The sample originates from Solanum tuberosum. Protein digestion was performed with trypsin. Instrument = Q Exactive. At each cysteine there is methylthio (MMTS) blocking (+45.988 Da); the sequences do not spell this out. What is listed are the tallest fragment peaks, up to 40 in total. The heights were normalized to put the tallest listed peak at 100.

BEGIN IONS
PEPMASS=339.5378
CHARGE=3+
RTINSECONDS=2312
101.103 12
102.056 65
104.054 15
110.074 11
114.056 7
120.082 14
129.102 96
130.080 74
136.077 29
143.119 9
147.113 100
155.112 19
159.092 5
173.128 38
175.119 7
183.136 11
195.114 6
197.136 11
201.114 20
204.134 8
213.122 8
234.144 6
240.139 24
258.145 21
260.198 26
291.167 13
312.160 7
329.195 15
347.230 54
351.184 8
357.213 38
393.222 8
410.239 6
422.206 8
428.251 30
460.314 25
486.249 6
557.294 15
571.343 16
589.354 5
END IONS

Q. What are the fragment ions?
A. y1 +K at 147.113 | y2 +L at 260.198 | y3 +S at 347.230 | y4 +L at 460.314 | y5 +E at 589.354 | b2 +KE at 258.145 | b3 +V at 357.213 | b4 +A at 428.251 | b5 +E at 557.294 | y1-H2O at 129.102 | y5-H2O at 571.343 | b4-H2O at 410.239 | imm. E at 102.056

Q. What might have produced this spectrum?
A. KEVAELSLK - 99%